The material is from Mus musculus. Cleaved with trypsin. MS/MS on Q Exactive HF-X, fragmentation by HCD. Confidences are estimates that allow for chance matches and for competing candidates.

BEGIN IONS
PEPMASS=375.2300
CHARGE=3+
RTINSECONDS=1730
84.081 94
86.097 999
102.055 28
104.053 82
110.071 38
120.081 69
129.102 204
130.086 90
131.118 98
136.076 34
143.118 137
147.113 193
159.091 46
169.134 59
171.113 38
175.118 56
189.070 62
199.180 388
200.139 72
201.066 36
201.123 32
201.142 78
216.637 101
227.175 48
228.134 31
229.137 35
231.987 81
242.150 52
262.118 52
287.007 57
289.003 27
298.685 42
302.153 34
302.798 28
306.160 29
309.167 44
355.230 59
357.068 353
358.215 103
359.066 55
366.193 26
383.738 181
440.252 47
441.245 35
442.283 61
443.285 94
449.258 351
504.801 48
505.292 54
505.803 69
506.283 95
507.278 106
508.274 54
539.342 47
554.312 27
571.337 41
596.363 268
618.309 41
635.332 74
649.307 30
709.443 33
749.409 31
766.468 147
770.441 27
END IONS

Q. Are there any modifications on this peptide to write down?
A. Negative.

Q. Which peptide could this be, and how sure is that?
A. LIMGIGHRVK, 99%

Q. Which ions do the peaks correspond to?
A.
ion	m/z
immonium K-NH3	84.081
immonium L/I	86.097
immonium M	104.053
immonium H	110.071
y1-H2O	129.102
y1-NH3	130.086
int(GI-CO)	143.118
y1	147.113
int(GI)	171.113
int(MG)	189.070
a2	199.180
b2	227.175
int(GIG)	228.134
y5²⁺	298.685
int(IMG)	302.153
y6²⁺	355.230
b3	358.215
y7²⁺	383.738
y8²⁺	449.258
y9²⁺	505.803
y4	539.342
y5	596.363
y6	709.443
y7	766.468

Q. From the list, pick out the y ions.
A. y1, y4, y5, y6, y7, y8 and y9.

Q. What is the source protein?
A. ATP-citrate synthase (Acly, Q91V92), residues 959 to 968.

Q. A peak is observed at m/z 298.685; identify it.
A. That's y5²⁺ at m/z 298.685, in other words the last 5 residues (GHRVK), charge 2+.